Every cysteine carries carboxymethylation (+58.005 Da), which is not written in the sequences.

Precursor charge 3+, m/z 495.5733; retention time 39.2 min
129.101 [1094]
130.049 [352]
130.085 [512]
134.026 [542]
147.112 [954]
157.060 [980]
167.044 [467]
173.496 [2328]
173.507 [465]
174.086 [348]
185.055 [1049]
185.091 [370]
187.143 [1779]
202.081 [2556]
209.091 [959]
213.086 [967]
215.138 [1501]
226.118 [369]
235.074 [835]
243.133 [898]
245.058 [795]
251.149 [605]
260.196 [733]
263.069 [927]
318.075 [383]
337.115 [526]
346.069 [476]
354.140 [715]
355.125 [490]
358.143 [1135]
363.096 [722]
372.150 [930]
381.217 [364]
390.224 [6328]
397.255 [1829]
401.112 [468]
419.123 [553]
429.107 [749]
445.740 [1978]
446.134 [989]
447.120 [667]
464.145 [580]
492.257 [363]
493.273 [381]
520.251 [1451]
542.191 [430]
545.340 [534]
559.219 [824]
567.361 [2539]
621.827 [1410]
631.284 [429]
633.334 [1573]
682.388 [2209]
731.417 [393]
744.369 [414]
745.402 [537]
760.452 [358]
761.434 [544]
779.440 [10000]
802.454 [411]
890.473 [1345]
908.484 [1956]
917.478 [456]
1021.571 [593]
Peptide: SNCTIEPDAVHIK
Match probability: 0.99
Next best: none
PTMs: only the fixed ones
Chemical formula: C62H101N17O23S
Calculated monoisotopic mass: 1483.6977 Da
Error: +0.3 ppm
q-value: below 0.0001
Peak labels:
129.101 [1094] y1-H2O
130.049 [352] unknown
130.085 [512] y1-NH3
134.026 [542] unknown
147.112 [954] y1
157.060 [980] unknown
167.044 [467] unknown
173.496 [2328] unknown
173.507 [465] unknown
174.086 [348] a2
185.055 [1049] b2-NH3
185.091 [370] internal PD-CO
187.143 [1779] internal TI-CO
202.081 [2556] b2
209.091 [959] unknown
213.086 [967] internal PD
215.138 [1501] internal TI
226.118 [369] unknown
235.074 [835] internal CT-CO
243.133 [898] internal IE
245.058 [795] internal CT-H2O
251.149 [605] internal HI
260.196 [733] y2
263.069 [927] internal CT
318.075 [383] unknown
337.115 [526] unknown
346.069 [476] b3-NH3
354.140 [715] unknown
355.125 [490] unknown
358.143 [1135] unknown
363.096 [722] b3
372.150 [930] unknown
381.217 [364] y7-H2O(2+)
390.224 [6328] y7(2+)
397.255 [1829] y3
401.112 [468] unknown
419.123 [553] unknown
429.107 [749] unknown
445.740 [1978] y8-H2O(2+)
446.134 [989] b4-H2O
447.120 [667] b4-NH3
464.145 [580] b4
492.257 [363] unknown
493.273 [381] unknown
520.251 [1451] internal PDAVH
542.191 [430] unknown
545.340 [534] unknown
559.219 [824] b5-H2O
567.361 [2539] y5
621.827 [1410] unknown
631.284 [429] unknown
633.334 [1573] internal PDAVHI
682.388 [2209] y6
731.417 [393] unknown
744.369 [414] unknown
745.402 [537] unknown
760.452 [358] unknown
761.434 [544] y7-H2O
779.440 [10000] y7
802.454 [411] unknown
890.473 [1345] y8-H2O
908.484 [1956] y8
917.478 [456] unknown
1021.571 [593] y9

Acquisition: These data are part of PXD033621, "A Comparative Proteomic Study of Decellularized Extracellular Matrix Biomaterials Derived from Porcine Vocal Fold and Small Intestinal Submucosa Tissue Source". The sample derives from Sus scrofa. Conditions of this sample: material: vocal fold; treatment: decellularized. Enzymatic digestion was performed using trypsin. The data come from Orbitrap Fusion.